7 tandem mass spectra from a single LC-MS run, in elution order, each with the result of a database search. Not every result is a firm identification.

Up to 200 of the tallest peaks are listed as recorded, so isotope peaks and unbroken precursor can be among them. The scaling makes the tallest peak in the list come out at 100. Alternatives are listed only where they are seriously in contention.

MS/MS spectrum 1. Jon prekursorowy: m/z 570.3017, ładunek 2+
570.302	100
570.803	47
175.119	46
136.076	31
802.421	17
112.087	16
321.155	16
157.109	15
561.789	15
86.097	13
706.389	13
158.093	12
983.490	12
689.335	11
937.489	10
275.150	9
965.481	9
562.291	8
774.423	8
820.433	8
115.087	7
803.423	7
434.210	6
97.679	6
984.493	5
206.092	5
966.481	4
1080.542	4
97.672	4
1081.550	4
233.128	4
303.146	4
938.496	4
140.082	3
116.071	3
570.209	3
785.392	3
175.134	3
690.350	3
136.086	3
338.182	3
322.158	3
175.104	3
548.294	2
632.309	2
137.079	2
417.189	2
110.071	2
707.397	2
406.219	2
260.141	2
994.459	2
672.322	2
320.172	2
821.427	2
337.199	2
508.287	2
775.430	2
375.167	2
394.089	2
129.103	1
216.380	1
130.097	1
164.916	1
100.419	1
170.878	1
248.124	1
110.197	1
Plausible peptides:
1. RYNPTGLYR (0.99)
Modified residues: none
Formula: C51H78N16O14
Backbone bonds with an ion: 7 of 8
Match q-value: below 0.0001
Observed mass: 1138.589 Da
Order not shown by the fragments: P4-T5
Peak assignments: 86.097 imm L/I; 112.087 imm R-NH3; 136.076 imm Y; 137.079 imm Y+i; 157.109 y_1-H2O; 158.093 y_1-NH3; 175.119 y_1; 303.146 b_2-NH3; 320.172 b_2; 321.155 y_2-NH3; 322.158 y_2-NH3+i; 338.182 y_2; 375.167 internal YNP; 406.219 a_3; 417.189 b_3-NH3; 434.210 b_3; 508.287 y_4; 561.789 precursor-NH3(2+); 562.291 precursor-NH3(2+)+i; 570.302 precursor(2+); 570.803 precursor(2+)+i; 632.309 b_5; 689.335 b_6; 706.389 y_6; 707.397 y_6+i; 774.423 a_7; 775.430 a_7+i; 785.392 b_7-NH3; 802.421 b_7; 803.423 b_7+i; 820.433 y_7; 937.489 a_8; 938.496 a_8+i; 965.481 b_8; 966.481 b_8+i; 983.490 y_8; 984.493 y_8+i

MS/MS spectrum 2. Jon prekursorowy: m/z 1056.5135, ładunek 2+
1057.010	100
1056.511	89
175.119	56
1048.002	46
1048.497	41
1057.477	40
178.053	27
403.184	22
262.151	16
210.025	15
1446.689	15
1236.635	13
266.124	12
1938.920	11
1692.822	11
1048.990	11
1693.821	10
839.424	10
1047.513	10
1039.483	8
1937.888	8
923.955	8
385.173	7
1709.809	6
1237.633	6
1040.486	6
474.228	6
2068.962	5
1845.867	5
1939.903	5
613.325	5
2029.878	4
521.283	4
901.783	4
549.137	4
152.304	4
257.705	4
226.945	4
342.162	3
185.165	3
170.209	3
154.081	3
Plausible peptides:
1. QHHPMPQFNRPEVAMHR (0.90)
Modified residues: none
Formula: C91H138N32O23S2
Backbone bonds with an ion: 5 of 16
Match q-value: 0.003
Observed mass: 2111.012 Da
Order not shown by the fragments: Q1-H2, P4-R10, P11-E12, V13-H16
Peak assignments: 175.119 y_1; 266.124 b_2; 385.173 b_3-H2O; 403.184 b_3; 613.325 y_5; 839.424 y_7; 923.955 y_15(2+); 1047.513 precursor-H2O(2+); 1048.002 precursor-NH3(2+); 1048.497 precursor-NH3(2+)+i; 1048.990 precursor-NH3(2+)+2i; 1056.511 precursor(2+); 1057.010 precursor(2+)+i; 1692.822 y_14-NH3; 1693.821 y_14-NH3+i; 1709.809 y_14; 1937.888 b_16

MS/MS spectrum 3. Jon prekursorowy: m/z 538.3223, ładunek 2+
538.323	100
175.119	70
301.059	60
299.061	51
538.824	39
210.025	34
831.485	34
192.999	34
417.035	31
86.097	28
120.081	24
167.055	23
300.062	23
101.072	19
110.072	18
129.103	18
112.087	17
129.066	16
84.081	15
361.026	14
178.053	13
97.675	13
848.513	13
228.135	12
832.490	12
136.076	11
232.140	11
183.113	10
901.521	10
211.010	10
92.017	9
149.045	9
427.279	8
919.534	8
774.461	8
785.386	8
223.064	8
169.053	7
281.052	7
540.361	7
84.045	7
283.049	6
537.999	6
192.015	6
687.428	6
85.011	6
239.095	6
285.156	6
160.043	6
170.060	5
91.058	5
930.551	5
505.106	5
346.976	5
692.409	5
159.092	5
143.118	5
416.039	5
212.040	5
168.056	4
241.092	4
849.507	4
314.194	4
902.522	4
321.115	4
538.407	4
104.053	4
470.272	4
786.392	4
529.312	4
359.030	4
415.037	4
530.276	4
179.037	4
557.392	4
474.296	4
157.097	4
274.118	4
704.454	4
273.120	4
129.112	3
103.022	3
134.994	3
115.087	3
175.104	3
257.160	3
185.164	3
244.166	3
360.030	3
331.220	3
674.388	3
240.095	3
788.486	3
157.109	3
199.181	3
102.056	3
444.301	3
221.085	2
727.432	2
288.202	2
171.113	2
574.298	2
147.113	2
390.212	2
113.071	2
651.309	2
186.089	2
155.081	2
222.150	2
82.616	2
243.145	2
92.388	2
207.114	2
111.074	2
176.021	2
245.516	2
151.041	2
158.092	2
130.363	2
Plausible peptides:
1. GAVGSFLLRR (0.99)
Modified residues: none
Formula: C48H82N16O12
Backbone bonds with an ion: 8 of 9
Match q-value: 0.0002
Observed mass: 1074.630 Da
Order not shown by the fragments: G1-A2
Peak assignments: 86.097 imm L/I; 101.072 a_2; 112.087 imm R-NH3; 120.081 imm F; 129.066 b_2; 157.109 y_1-H2O; 158.092 y_1-NH3; 175.119 y_1; 228.135 b_3; 257.160 a_4; 285.156 b_4; 314.194 y_2-NH3; 331.220 y_2; 427.279 y_3-NH3; 444.301 y_3; 474.296 y_8(2+); 529.312 precursor-H2O(2+); 538.323 precursor(2+); 538.824 precursor(2+)+i; 540.361 y_4-NH3; 557.392 y_4; 687.428 y_5-NH3; 704.454 y_5; 774.461 y_6-NH3; 831.485 y_7-NH3; 832.490 y_7-NH3+i; 848.513 y_7; 901.521 b_9; 902.522 b_9+i; 930.551 y_8-NH3

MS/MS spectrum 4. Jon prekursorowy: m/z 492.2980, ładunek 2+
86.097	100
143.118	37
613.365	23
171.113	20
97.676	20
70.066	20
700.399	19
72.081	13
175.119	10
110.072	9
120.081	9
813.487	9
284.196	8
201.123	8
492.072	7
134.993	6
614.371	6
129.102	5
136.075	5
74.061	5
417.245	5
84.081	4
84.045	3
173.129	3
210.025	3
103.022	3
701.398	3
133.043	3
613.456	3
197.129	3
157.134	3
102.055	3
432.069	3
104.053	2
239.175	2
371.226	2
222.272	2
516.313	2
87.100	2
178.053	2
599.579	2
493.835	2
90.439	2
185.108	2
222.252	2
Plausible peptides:
1. GLLSPVLER (0.99)
Modified residues: none
Formula: C44H78N12O13
Backbone bonds with an ion: 6 of 8
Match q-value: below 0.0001
Observed mass: 982.581 Da
Order not shown by the fragments: G1-L2, L7-E8
Peak assignments: 70.066 imm P; 72.081 imm V; 84.045 imm E-H2O; 86.097 imm L/I; 87.100 imm L/I+i; 102.055 imm E; 143.118 a_2; 171.113 b_2; 173.129 internal LS-CO; 175.119 y_1; 197.129 internal PV; 201.123 internal LS; 284.196 b_3; 371.226 b_4; 417.245 y_3; 516.313 y_4; 613.365 y_5; 614.371 y_5+i; 700.399 y_6; 701.398 y_6+i; 813.487 y_7

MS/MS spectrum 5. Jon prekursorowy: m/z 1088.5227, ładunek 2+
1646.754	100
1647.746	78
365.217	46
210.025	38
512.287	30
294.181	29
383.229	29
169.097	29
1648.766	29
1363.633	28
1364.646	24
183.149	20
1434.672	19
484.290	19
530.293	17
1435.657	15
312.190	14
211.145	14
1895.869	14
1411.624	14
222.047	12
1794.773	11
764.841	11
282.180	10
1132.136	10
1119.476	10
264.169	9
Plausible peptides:
1. APITFPDAPEYTNEAGHKAF (0.90)
Modified residues: none
Formula: C100H142N24O31
Backbone bonds with an ion: 7 of 19
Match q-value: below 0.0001
Observed mass: 2175.031 Da
Order not shown by the fragments: A1-P2, P6-D7, P9-H17, K18-F20
Peak assignments: 169.097 b_2; 183.149 internal PI-CO; 211.145 internal PI; 264.169 b_3-H2O; 282.180 b_3; 294.181 internal PIT-H2O; 312.190 internal PIT; 365.217 y_3; 383.229 b_4; 512.287 b_5-H2O; 530.293 b_5; 1363.633 y_12; 1364.646 y_12+i; 1434.672 y_13; 1646.754 y_15; 1647.746 y_15+i; 1794.773 b_17-NH3

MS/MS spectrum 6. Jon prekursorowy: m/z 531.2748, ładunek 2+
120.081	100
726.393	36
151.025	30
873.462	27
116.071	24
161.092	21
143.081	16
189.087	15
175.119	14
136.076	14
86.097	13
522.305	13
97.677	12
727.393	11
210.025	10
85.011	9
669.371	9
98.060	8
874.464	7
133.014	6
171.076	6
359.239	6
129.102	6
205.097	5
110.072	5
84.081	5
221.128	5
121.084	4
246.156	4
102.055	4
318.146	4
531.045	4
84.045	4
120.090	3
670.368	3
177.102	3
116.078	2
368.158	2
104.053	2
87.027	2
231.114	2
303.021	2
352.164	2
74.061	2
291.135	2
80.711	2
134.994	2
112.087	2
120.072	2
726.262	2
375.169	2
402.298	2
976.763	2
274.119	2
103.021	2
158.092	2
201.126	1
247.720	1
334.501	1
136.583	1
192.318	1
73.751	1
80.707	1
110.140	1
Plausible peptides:
1. STFGFYLAR (0.99)
Modified residues: none
Formula: C51H72N12O13
Backbone bonds with an ion: 7 of 8
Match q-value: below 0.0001
Observed mass: 1060.535 Da
Order not shown by the fragments: S1-T2
Peak assignments: 74.061 imm T; 86.097 imm L/I; 112.087 imm R-NH3; 120.081 imm F; 121.084 imm F+i; 136.076 imm Y; 158.092 y_1-NH3; 161.092 a_2; 171.076 b_2-H2O; 175.119 y_1; 177.102 internal FG-CO; 189.087 b_2; 205.097 internal FG; 246.156 y_2; 318.146 b_3-H2O; 352.164 internal FGF; 359.239 y_3; 368.158 internal GFY; 375.169 b_4-H2O; 522.305 y_4; 669.371 y_5; 670.368 y_5+i; 726.393 y_6; 727.393 y_6+i; 873.462 y_7; 874.464 y_7+i

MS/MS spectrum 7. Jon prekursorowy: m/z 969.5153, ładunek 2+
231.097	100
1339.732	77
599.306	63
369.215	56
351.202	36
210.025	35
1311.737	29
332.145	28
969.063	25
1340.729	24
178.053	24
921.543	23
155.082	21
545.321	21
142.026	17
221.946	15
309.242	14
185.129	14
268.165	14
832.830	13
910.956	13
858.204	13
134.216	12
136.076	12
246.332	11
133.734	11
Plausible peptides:
1. AGRFIGPHINLYPGLTPD (0.60)
2. something else (0.40)
Observed mass: 1937.016 Da
Peak assignments: 136.076 imm Y; 155.082 internal GP; 231.097 y_2; 268.165 internal IGP; 332.145 y_3; 369.215 internal PGLT; 545.321 b_5; 599.306 y_6; 1311.737 a_12; 1339.732 b_12; 1340.729 b_12+i

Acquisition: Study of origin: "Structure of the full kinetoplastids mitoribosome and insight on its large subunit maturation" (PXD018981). The study's record names Leishmania tarentolae and Trypanosoma cruzi cruzi. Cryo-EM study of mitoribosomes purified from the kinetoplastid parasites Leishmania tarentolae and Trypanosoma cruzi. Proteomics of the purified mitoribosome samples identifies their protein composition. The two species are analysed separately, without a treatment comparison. Peptides were produced with trypsin as the protease. These are HCD spectra acquired on Q Exactive.